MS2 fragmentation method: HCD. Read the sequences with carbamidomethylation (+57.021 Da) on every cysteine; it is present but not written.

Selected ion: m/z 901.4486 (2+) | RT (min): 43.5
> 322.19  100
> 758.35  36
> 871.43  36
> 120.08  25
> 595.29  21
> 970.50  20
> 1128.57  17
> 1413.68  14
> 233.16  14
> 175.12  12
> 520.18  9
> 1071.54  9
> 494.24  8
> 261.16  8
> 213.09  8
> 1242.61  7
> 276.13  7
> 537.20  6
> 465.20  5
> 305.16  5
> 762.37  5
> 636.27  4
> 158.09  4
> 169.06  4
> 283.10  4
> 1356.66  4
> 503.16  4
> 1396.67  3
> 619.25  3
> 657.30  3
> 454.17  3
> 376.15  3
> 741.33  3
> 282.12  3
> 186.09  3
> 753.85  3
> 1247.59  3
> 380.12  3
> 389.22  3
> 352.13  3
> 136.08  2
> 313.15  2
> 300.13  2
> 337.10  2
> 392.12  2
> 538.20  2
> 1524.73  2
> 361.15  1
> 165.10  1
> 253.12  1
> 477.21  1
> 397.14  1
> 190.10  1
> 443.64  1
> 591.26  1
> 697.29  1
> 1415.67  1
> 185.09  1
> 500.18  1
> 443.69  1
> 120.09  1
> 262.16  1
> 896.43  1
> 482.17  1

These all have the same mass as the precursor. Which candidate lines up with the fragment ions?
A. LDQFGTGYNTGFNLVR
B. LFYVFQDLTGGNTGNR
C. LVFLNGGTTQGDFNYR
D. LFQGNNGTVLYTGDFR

Final answer: D, LFQGNNGTVLYTGDFR. The matched b and y ions number 1 for A, 2 for B, 1 for C and 14 for D.

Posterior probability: 0.99
Fragment matches: 120.08 imm(F); 136.08 imm(Y); 158.09 y1-NH3; 175.12 y1; 186.09 int(QG); 233.16 a2; 261.16 b2; 276.13 int(FQ); 300.13 int(QGN); 305.16 y2-NH3; 322.19 y2; 389.22 b3; 477.21 y4-NH3; 494.24 y4; 595.29 y5; 657.30 b6-NH3; 741.33 y6-NH3; 758.35 y6; 762.37 y14-H2O 2+; 871.43 y7; 970.50 y8; 1071.54 y9; 1128.57 y10; 1242.61 y11; 1356.66 y12; 1413.68 y13